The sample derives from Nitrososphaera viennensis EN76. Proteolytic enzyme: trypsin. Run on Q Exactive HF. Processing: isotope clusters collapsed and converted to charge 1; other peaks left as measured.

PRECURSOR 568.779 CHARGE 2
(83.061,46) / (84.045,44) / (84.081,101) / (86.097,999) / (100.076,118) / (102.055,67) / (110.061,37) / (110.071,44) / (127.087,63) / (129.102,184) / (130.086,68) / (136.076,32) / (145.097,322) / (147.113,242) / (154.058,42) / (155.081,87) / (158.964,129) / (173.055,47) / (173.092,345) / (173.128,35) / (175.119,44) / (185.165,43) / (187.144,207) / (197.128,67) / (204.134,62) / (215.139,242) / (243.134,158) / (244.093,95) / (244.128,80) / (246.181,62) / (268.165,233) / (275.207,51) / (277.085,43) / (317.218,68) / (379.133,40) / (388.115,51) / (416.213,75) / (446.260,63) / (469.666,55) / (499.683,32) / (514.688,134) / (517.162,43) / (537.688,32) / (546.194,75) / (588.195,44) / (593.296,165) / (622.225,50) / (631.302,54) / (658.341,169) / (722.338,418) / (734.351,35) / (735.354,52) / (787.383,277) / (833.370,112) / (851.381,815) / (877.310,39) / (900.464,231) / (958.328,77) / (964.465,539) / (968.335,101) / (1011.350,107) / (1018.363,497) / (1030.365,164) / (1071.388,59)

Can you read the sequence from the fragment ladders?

The precursor's neutral mass is 1135.543 Da, given m/z 568.779 and charge 2+.

y fragments, read from the C-terminus, starting with one water and one proton (19.018):
y1 147.113: +128.095 = K
y2 246.181: +99.068 = V
y3 317.218: +71.037 = A
y4 446.260: +129.042 = E
y5 593.296: +147.036 = M(+15.99)
y6 722.338: +129.042 = E
y7 851.381: +129.043 = E
y8 964.465: +113.084 = L/I
Delta (MH+ - last y): 172.09 = a gap (could be A + T, in either order)

Sequence with mass gaps: [gap 172.09]LEEM(ox)EAVK. L is written for L/I.

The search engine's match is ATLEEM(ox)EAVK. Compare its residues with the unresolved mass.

Gap 172.09 -> AT (172.085)
Calculated mass 1135.543 Da; observed 1135.543 Da.

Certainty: almost certain, 99%
Fragment annotation: imm. E-H2O at 84.05, imm. K-NH3 at 84.08, imm. L/I at 86.10, imm. E at 102.06, y1-H2O at 129.10, y1-NH3 at 130.09, a2 at 145.10, y1 at 147.11, b2-H2O at 155.08, b2 at 173.09, internal TL-CO at 187.14, internal TL-H2O at 197.13, internal TL at 215.14, internal LE at 243.13, y2 at 246.18, b3-H2O at 268.17, internal EM(ox) at 277.09, y3 at 317.22, y4 at 446.26, y5 at 593.30, y6-CH4SO at 658.34, y6 at 722.34, y7-CH4SO at 787.38, y7-H2O at 833.37, y7 at 851.38, y8-CH4SO at 900.46, y8 at 964.47